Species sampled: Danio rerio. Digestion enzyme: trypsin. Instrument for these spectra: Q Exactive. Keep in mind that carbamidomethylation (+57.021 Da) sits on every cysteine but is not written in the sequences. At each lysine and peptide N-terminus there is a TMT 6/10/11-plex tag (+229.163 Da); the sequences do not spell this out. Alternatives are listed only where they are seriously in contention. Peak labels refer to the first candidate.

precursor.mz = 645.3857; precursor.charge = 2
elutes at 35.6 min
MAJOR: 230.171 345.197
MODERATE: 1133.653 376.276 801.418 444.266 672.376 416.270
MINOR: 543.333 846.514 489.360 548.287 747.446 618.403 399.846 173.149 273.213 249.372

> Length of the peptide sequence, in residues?
It has 7 residues.

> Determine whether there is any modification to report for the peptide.
Negative.

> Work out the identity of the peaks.
230.171: whole tag; 345.197: b1; 376.276: y1; 416.270: a2; 444.266: b2; 489.360: y2; 543.333: b3; 618.403: y3; 672.376: b4; 747.446: y4; 801.418: b5; 846.514: y5

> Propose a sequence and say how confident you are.
DVVEELK - 0.99